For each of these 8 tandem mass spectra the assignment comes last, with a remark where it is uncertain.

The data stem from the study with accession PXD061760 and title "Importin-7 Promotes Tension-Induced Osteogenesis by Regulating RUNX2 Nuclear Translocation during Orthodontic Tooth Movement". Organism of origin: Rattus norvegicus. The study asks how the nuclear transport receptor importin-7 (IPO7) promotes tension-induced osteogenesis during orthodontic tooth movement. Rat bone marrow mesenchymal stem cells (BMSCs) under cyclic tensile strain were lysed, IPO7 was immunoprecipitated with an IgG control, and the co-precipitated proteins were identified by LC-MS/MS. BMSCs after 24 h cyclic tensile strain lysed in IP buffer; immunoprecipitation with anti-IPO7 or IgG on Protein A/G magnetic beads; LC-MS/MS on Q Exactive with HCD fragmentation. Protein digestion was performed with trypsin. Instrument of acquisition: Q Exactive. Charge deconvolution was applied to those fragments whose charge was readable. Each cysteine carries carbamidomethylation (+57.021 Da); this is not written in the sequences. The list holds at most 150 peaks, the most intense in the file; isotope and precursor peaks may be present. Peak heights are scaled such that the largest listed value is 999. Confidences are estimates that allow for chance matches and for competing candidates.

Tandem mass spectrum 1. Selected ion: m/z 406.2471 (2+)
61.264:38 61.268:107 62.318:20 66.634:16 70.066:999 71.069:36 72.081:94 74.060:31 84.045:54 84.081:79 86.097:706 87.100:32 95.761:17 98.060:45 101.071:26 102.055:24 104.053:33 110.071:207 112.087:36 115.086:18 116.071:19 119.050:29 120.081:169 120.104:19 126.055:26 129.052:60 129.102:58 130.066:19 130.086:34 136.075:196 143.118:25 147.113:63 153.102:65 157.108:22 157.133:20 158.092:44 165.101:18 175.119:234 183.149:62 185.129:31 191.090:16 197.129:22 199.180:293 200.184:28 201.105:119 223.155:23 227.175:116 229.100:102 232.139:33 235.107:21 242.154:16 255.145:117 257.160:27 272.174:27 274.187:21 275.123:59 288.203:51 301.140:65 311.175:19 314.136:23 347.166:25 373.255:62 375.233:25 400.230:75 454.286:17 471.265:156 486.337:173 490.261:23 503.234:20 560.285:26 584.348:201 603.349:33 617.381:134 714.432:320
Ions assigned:
175.119: y1
274.187: y2
373.255: y3
486.337: y4
617.381: y5
714.432: y6
157.108: y1-H2O
158.092: y1-NH3
257.160: y2-NH3
201.105: int. PM-CO
229.100: int. PM
70.066: immonium P
72.081: immonium V
86.097: immonium L/I
104.053: immonium M
112.087: immonium R-NH3
71.069: immonium P isotope
87.100: immonium L/I isotope
Shortlist:
  PPMIVVR (99%)
Calculated mass: 810.4786 Da
Precursor mass error: +1.3 ppm
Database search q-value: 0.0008
Protein match: IQ motif containing GTPase activating protein 1 (Iqgap1, A0A8I6AJK7)

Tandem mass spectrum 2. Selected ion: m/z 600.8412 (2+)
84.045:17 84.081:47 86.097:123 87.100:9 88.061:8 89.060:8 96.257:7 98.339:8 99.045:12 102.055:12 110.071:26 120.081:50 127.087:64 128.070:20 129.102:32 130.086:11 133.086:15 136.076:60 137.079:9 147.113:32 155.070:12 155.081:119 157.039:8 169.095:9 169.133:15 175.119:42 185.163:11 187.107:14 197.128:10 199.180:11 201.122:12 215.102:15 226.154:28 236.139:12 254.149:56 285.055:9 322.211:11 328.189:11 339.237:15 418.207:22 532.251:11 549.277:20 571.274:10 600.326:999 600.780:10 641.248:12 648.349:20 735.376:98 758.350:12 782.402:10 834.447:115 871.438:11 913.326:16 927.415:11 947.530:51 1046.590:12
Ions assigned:
175.119: y1
549.277: y4
648.349: y5
735.376: y6
834.447: y7
947.530: y8
1046.590: y9
155.081: b2
254.149: b3
418.207: y3-NH3
532.251: y4-NH3
236.139: b3-H2O
127.087: a2
226.154: a3
169.095: int. VS-H2O
169.133: int. PV-CO
187.107: int. VS
197.128: int. PV
86.097: immonium L/I
136.076: immonium Y
87.100: immonium L/I isotope
137.079: immonium Y isotope
Shortlist:
  GPVLVSVNPYR (99%)
Calculated mass: 1199.6663 Da
Precursor mass error: +1.3 ppm
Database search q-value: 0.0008
Protein match: Unconventional myosin-Ic (Myo1c, Q63355)

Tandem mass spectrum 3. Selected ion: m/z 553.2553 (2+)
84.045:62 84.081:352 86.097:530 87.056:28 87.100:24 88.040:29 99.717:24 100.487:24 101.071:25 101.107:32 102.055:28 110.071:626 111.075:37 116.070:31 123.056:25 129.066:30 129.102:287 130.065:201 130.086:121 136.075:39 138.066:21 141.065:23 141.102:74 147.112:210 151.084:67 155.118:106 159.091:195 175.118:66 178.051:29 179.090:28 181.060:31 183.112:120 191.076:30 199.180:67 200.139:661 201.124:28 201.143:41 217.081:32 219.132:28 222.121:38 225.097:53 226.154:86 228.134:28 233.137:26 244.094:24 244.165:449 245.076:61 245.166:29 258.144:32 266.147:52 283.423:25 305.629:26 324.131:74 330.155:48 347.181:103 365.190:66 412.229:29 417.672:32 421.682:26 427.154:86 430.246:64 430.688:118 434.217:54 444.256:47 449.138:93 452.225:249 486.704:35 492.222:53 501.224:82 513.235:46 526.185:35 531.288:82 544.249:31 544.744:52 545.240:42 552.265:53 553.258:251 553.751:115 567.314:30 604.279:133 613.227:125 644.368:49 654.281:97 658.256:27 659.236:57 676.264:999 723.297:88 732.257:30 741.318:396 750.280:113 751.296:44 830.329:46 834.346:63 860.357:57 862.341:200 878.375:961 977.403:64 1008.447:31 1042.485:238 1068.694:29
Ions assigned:
147.112: y1
244.165: y2
430.246: y3
654.281: y5
741.318: y6
878.375: y7
228.134: b2
365.190: b3
452.225: b4
676.264: b6
862.341: b7
129.102: y1-H2O
130.086: y1-NH3
226.154: y2-H2O
723.297: y6-H2O
860.357: y7-H2O
430.688: y7-H2O++
347.181: b3-H2O
434.217: b4-H2O
658.256: b6-H2O
659.236: b6-NH3
87.056: a1
200.139: a2
834.346: a7
544.249: parent-H2O++
544.744: parent-NH3++
553.258: parent++
225.097: int. HS
449.138: int. HSSD(+21.98)
84.081: immonium K-NH3
86.097: immonium L/I
101.107: immonium K
110.071: immonium H
159.091: immonium W
87.100: immonium L/I isotope
111.075: immonium H isotope
201.143: a2 isotope
245.166: y2 isotope
Shortlist:
  NIHSSDWPK, carrying a sodium ion in place of a proton (+21.982 Da) at an undetermined site (90%)

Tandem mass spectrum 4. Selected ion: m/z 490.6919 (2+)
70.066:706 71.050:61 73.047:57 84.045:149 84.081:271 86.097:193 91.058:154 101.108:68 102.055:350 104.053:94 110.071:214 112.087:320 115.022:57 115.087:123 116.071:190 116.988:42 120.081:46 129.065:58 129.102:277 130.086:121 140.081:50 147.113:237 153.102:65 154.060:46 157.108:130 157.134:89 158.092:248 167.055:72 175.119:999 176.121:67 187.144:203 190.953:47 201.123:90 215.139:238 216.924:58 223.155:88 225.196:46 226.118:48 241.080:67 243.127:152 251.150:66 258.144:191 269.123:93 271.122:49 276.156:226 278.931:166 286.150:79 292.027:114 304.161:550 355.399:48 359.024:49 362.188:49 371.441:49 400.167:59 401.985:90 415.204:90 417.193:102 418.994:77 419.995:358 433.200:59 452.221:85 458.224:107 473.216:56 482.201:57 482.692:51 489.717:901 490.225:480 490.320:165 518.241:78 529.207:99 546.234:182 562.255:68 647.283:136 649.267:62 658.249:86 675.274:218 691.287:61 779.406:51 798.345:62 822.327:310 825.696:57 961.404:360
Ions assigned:
175.119: y1
304.161: y2
433.200: y3
562.255: y4
649.267: y5
157.108: y1-H2O
158.092: y1-NH3
286.150: y2-H2O
84.045: immonium E-H2O
102.055: immonium E
112.087: immonium R-NH3
176.121: y1 isotope
Shortlist:
  TDDSEEER (99%)
Calculated mass: 979.3730 Da
Precursor mass error: -3.9 ppm
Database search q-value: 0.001
Protein match: Bromodomain containing 4 (Brd4, D3ZGX8)

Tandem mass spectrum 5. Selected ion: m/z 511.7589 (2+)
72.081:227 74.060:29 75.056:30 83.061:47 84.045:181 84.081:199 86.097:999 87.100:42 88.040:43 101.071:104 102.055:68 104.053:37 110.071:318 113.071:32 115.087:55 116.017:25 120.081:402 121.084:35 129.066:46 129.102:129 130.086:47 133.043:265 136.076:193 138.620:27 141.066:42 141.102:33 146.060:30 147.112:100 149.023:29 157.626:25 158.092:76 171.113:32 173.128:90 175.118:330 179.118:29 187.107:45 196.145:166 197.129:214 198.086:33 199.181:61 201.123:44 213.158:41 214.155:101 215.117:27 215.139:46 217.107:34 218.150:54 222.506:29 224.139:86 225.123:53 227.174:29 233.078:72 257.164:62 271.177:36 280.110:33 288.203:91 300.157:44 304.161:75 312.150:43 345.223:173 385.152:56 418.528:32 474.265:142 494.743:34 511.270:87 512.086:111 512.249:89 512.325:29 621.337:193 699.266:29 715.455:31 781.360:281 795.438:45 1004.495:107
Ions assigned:
175.118: y1
288.203: y2
345.223: y3
474.265: y4
621.337: y5
781.360: y6
158.092: y1-NH3
271.177: y2-NH3
224.139: b2-H2O
225.123: b2-NH3
385.152: b3-NH3
101.071: a1
214.155: a2
171.113: int. GL
300.157: int. EGL
84.045: immonium E-H2O
86.097: immonium L/I
102.055: immonium E
120.081: immonium F
133.043: immonium C(cam)
87.100: immonium L/I isotope
121.084: immonium F isotope
Shortlist:
  QLCFEGLR (99%)
Calculated mass: 1021.5015 Da
Precursor mass error: +1.7 ppm
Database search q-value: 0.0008

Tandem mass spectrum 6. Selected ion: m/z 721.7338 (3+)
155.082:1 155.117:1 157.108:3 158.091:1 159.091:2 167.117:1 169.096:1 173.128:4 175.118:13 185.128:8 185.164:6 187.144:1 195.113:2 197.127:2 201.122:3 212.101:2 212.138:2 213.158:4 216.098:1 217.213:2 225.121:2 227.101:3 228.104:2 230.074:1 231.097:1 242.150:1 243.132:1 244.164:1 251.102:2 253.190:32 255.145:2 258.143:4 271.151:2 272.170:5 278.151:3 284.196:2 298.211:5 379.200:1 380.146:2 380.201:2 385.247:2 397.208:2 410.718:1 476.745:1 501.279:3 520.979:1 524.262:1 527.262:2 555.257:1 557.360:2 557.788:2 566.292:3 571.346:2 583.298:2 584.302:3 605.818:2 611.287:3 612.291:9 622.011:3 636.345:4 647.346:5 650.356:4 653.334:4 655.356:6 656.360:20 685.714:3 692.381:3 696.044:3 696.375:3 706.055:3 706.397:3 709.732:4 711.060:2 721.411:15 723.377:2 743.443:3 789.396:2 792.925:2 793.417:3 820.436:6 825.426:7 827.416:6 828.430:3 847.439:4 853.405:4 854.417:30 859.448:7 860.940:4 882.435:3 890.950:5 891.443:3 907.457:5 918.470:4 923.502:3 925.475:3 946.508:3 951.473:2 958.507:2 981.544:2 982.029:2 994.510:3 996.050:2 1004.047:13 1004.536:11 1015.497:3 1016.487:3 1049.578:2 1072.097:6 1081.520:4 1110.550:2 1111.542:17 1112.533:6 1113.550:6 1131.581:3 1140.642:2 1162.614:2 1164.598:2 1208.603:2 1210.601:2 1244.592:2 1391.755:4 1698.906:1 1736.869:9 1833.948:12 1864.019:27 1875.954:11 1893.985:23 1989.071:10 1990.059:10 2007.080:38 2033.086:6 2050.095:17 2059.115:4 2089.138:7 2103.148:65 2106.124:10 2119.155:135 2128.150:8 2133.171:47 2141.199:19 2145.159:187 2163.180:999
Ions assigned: none
Shortlist: none found

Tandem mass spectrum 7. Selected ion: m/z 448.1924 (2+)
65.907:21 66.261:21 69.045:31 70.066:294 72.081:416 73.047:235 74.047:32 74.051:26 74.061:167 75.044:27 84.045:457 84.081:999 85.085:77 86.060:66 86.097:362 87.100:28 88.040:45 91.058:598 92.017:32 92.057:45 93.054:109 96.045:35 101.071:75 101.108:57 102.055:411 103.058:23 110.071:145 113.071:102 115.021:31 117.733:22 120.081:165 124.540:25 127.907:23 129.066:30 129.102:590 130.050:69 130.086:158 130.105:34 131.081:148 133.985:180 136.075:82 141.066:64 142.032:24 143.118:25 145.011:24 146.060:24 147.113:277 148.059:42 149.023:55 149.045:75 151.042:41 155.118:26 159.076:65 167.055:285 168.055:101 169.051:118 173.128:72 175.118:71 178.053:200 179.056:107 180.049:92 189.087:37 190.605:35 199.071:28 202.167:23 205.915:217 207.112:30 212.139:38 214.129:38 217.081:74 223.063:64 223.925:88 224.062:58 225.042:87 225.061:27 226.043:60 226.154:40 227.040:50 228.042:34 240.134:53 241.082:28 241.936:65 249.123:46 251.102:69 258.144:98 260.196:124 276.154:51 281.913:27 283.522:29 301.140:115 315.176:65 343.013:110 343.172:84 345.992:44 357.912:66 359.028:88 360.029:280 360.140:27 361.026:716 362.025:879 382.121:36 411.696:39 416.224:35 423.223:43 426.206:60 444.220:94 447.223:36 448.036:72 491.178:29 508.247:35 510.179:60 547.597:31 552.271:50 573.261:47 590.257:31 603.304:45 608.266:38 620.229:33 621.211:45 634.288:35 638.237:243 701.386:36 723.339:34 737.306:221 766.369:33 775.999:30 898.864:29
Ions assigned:
148.059: y1
382.121: y3
510.179: y4
638.237: y5
737.306: y6
159.076: b2
258.144: b3
130.050: y1-H2O
620.229: y5-H2O
621.211: y5-NH3
141.066: b2-H2O
240.134: b3-H2O
131.081: a2
70.066: immonium P
72.081: immonium V
74.061: immonium T
84.045: immonium E-H2O
101.071: immonium Q
102.055: immonium E
103.058: immonium E isotope
Shortlist:
  GTVQQPDE, carrying a sodium ion in place of a proton (+21.982 Da) at an undetermined site (40%)
  something else (60%)

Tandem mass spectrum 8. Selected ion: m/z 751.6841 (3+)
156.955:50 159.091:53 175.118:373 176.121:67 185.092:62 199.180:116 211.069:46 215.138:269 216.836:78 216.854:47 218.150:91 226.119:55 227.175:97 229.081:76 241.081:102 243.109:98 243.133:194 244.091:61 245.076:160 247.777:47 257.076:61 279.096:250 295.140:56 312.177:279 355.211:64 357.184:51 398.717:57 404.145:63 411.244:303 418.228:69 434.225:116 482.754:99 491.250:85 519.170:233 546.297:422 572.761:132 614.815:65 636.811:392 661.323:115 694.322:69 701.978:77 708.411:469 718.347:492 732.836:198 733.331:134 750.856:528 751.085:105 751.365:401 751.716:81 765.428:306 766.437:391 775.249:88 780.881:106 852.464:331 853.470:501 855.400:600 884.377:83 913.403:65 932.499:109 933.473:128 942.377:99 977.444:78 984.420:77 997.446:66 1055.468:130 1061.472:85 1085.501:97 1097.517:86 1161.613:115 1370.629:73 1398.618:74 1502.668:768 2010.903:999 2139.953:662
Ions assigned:
175.118: y1
546.297: y5
661.323: y6
718.347: y7
855.400: y8
1085.501: y10
977.444: y17++
2010.903: y18
2139.953: y19
243.133: b2
942.377: b8
1055.468: b9
997.446: y18-NH3++
1061.472: y19-H2O++
215.138: a2
176.121: y1 isotope
Shortlist:
  IEGYDDQVLITEHGDLGNSR plus a sodium ion in place of a proton (+21.982 Da), site not determined (90%)